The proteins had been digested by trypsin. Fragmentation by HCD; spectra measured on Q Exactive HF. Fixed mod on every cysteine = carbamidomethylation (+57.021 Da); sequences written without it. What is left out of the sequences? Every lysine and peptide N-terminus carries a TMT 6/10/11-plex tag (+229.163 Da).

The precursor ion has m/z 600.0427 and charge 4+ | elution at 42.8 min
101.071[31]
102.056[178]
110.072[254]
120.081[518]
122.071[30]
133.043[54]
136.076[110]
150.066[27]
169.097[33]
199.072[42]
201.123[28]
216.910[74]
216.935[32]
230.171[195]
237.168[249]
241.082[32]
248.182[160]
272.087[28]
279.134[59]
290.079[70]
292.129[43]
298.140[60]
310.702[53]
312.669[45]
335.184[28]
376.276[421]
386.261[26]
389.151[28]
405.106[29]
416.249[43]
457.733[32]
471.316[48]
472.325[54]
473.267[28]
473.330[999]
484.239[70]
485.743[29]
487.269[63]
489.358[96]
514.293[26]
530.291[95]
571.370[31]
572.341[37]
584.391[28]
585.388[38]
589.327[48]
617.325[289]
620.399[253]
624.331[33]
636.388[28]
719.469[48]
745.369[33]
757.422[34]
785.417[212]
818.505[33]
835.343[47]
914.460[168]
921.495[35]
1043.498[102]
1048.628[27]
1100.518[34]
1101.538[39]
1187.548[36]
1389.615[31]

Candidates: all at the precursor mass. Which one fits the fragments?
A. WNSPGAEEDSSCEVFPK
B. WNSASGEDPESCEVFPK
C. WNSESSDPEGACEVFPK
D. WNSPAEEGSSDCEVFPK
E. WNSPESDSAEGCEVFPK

Option D. Matched b and y ions by option: 11 for A, 10 for B, 10 for C, 15 for D and 10 for E.

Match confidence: 99%
Marked peaks:
  102.056 E immonium
  120.081 F immonium
  133.043 C(cam) immonium
  169.097 internal-PA
  230.171 cleaved tag
  237.168 y2++
  290.079 internal-CE
  298.140 internal-PAE
  310.702 y3++
  376.276 y1
  389.151 internal-CEV
  405.106 internal-DCE
  416.249 b1
  473.330 y2
  530.291 b2
  589.327 a3
  617.325 b3
  620.399 y3
  719.469 y4
  757.422 a5
  785.417 b5
  914.460 b6
  1043.498 b7
  1100.518 b8
  1187.548 b9
  1389.615 b11